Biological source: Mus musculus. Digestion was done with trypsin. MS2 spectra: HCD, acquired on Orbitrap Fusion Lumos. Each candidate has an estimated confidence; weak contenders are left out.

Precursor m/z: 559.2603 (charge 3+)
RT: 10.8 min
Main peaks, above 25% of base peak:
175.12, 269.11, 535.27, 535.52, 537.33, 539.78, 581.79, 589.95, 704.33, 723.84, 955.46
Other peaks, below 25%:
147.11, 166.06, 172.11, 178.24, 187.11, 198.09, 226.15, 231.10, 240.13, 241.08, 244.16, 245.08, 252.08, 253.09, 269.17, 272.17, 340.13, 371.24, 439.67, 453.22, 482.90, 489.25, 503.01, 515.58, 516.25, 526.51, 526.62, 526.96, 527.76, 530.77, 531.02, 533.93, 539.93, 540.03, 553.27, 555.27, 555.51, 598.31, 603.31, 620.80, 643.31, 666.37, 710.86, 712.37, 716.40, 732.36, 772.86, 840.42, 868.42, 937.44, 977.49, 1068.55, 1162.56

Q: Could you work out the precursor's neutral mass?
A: Neutral mass = 3 × (m/z − 1.00728) = 1674.759 Da.

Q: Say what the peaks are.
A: 175.12 y1, 269.11 b2, 269.17 y4 2+, 340.13 internal HDS, 515.58 y13 3+, 537.33 y4, 603.31 y10 2+, 666.37 y5, 704.33 y12 2+, 772.86 y13 2+, 868.42 y7, 937.44 y8-H2O, 955.46 y8, 1068.55 y9

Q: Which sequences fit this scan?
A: MHDSHLSSDEPKHR [0.99]